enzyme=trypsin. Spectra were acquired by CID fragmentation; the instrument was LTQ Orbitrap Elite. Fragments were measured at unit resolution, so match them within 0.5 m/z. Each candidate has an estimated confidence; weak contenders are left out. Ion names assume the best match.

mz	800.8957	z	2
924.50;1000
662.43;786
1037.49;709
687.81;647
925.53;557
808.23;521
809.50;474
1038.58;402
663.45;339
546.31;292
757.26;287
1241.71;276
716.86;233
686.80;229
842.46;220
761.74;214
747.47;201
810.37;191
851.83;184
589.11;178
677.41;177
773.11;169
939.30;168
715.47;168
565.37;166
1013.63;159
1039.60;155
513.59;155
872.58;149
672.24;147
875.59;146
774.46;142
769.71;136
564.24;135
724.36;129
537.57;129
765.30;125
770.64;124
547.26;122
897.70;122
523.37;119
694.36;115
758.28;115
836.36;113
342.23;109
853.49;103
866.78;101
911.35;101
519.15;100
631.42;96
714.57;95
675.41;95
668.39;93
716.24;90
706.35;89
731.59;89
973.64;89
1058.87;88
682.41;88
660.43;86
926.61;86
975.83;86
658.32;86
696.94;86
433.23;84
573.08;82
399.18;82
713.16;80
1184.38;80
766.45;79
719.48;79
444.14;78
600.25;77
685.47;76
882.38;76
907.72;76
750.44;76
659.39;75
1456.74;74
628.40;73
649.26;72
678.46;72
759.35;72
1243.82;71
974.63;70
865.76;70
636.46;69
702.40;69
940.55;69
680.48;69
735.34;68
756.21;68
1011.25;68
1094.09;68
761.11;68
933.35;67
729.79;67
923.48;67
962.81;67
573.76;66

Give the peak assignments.
565.37 y(5), 662.43 y(6), 809.50 y(7), 924.50 y(8), 1037.49 y(9), 1241.71 y(11), 564.24 b(5), 677.41 b(6), 342.23 b(3)-H2O, 399.18 b(4)-H2O, 546.31 b(5)-H2O, 774.46 b(7)-H2O, 547.26 b(5)-H2O M+1, 663.45 y(6) M+1, 678.46 b(6) M+1, 810.37 y(7) M+1, 925.53 y(8) M+1, 1038.58 y(9) M+1

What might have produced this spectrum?
1. EVMGFLDFPFTAAR (prob. 99%)

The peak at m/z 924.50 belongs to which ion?
Peak at m/z 924.50, assigned y(8): the last 8 residues (DFPFTAAR), charge 1+.

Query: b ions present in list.
b5 and b6.